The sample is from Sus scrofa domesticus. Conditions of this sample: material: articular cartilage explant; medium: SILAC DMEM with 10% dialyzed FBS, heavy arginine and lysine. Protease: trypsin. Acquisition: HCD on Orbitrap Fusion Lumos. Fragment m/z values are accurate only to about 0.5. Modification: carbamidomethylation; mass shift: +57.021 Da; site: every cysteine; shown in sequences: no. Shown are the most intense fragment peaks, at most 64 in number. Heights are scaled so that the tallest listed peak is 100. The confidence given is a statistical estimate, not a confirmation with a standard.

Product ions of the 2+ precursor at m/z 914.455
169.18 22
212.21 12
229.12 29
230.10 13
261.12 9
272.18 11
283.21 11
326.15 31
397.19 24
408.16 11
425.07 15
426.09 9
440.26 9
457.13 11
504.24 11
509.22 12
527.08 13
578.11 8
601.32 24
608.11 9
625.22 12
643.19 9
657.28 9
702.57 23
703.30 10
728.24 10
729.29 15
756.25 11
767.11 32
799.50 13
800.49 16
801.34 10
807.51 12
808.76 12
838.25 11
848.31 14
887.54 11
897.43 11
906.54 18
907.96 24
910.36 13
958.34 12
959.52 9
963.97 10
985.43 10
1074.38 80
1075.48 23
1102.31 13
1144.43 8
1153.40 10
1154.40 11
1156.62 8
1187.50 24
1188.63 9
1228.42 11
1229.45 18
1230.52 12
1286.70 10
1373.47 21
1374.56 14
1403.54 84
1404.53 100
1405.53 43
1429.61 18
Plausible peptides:
1. SALQSINEWAAQTTDGK(+8) | about even
Precursor neutral mass: 1826.895 Da
Explained peaks:
169.18 22 none
212.21 12 y2
229.12 29 none
230.10 13 none
261.12 9 none
272.18 11 b3
283.21 11 none
326.15 31 none
397.19 24 none
408.16 11 none
425.07 15 none
426.09 9 none
440.26 9 none
457.13 11 none
504.24 11 none
509.22 12 none
527.08 13 none
578.11 8 none
601.32 24 none
608.11 9 none
625.22 12 none
643.19 9 none
657.28 9 y6
702.57 23 none
703.30 10 none
728.24 10 y7
729.29 15 none
756.25 11 none
767.11 32 none
799.50 13 y8
800.49 16 none
801.34 10 none
807.51 12 none
808.76 12 none
838.25 11 none
848.31 14 none
887.54 11 none
897.43 11 none
906.54 18 none
907.96 24 none
910.36 13 none
958.34 12 none
959.52 9 none
963.97 10 none
985.43 10 y9
1074.38 80 none
1075.48 23 none
1102.31 13 none
1144.43 8 none
1153.40 10 none
1154.40 11 none
1156.62 8 none
1187.50 24 none
1188.63 9 none
1228.42 11 y11
1229.45 18 none
1230.52 12 none
1286.70 10 none
1373.47 21 none
1374.56 14 none
1403.54 84 none
1404.53 100 none
1405.53 43 none
1429.61 18 none